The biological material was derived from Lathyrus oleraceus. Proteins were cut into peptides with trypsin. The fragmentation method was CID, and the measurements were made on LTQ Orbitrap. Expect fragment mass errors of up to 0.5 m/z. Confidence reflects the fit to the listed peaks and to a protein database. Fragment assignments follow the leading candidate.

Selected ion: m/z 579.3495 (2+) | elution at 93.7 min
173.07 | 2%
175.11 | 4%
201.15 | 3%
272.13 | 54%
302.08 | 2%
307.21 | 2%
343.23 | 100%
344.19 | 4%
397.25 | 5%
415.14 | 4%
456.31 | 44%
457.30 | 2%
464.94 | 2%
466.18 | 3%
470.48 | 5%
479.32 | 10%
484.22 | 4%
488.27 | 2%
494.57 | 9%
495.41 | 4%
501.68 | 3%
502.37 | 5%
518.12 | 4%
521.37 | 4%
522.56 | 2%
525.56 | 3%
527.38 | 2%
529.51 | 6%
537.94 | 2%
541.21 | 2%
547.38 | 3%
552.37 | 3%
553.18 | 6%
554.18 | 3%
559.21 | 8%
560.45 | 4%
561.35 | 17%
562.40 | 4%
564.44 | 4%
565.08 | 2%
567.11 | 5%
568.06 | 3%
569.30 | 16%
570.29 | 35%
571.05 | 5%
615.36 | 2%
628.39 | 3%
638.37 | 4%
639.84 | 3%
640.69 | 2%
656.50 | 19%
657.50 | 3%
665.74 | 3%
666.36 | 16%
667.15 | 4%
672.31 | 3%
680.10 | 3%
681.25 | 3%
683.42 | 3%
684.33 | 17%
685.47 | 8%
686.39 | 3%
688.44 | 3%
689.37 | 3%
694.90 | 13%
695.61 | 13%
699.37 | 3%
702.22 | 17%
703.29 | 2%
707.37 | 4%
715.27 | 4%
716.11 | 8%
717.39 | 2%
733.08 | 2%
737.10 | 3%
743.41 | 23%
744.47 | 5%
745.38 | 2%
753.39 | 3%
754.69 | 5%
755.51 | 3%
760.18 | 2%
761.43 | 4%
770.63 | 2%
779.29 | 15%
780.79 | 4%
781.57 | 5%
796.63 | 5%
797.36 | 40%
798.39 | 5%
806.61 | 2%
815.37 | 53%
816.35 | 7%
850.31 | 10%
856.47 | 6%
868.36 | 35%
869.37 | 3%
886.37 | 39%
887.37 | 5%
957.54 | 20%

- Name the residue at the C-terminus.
  Arginine, R.

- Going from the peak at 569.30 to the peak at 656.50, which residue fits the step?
  The interval measures 87.20 and matches serine (S), residue mass 87.03.

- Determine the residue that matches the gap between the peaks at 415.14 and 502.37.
  That is a gap of 87.23, so it matches serine (S) (residue mass 87.03).

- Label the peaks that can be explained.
  175.11 y1
272.13 y2
343.23 y3
456.31 y4
569.30 y5
656.50 y6
743.41 y7
856.47 y8
957.54 y9
479.32 y9(2+)
201.15 b2
302.08 b3
415.14 b4
502.37 b5
702.22 b7
815.37 b8
886.37 b9
638.37 y6-H2O
397.25 b4-H2O
484.22 b5-H2O
684.33 b7-H2O
797.36 b8-H2O
868.36 b9-H2O
173.07 a2
561.35 a6
570.29 p-H2O(2+)
457.30 y4 isotope
657.50 y6 isotope
685.47 b7-H2O isotope
703.29 b7 isotope
744.47 y7 isotope
798.39 b8-H2O isotope
816.35 b8 isotope
869.37 b9-H2O isotope
887.37 b9 isotope

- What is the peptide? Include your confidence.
  SITLSSLIAPR
Estimated confidence: very strong

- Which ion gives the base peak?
  m/z 343.23 is due to y3, that is, the last 3 residues (APR), charge 1+.

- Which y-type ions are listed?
  y1, y2, y3, y4, y5, y6, y7, y8 and y9.

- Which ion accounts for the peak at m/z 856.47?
  m/z 856.47 is due to y8, that is, the last 8 residues (LSSLIAPR), charge 1+.